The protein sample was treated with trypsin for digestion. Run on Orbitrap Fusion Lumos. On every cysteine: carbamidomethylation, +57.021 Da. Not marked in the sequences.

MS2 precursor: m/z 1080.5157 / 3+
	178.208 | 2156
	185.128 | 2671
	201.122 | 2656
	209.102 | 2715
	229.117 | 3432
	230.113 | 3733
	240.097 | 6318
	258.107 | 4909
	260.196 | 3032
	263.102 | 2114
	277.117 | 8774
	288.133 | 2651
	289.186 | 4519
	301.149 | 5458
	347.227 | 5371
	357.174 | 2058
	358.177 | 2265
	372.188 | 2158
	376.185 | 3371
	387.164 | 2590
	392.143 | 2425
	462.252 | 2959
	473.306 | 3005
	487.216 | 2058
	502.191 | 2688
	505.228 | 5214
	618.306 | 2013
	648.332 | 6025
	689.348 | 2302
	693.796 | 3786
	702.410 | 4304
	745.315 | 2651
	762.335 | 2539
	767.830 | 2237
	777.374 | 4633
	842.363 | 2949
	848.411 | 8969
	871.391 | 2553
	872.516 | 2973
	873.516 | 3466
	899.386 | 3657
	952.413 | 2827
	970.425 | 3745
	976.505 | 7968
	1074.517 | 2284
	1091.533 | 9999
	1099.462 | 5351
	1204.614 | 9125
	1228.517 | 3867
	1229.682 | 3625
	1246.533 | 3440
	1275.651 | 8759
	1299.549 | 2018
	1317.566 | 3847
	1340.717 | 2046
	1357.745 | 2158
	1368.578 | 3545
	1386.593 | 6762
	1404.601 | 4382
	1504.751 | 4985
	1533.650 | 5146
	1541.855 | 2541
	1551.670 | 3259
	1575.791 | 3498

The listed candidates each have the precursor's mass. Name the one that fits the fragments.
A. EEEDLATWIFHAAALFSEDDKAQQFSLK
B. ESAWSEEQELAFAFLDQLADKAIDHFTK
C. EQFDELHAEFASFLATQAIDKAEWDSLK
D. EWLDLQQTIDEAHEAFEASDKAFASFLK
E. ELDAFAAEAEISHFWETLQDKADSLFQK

C, namely EQFDELHAEFASFLATQAIDKAEWDSLK. The b and y ion matches total 2 for A, 1 for B, 20 for C, 1 for D and 0 for E.

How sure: high
Fragment assignments: 185.128 is int(LA); 201.122 is int(SL); 209.102 is int(HA); 229.117 is int(ID); 230.113 is a2; 240.097 is b2-H2O; 258.107 is b2; 260.196 is y2; 263.102 is int(FD); 277.117 is int(EF); 301.149 is int(ATQ); 347.227 is y3; 372.188 is int(ATQA); 387.164 is b3-H2O; 392.143 is int(FDE); 462.252 is y4; 502.191 is b4-H2O; 505.228 is int(FDEL); 648.332 is y5; 693.796 is b12-H2O++; 767.830 is b13-NH3++; 777.374 is y6; 848.411 is y7; 871.391 is a7; 899.386 is b7; 952.413 is b8-H2O; 970.425 is b8; 976.505 is y8; 1074.517 is prec-H2O+++; 1091.533 is y9; 1099.462 is b9; 1204.614 is y10; 1228.517 is b10-H2O; 1246.533 is b10; 1275.651 is y11; 1299.549 is b11-H2O; 1317.566 is b11; 1386.593 is b12-H2O; 1404.601 is b12; 1504.751 is y13; 1533.650 is b13-H2O; 1551.670 is b13; 1575.791 is y14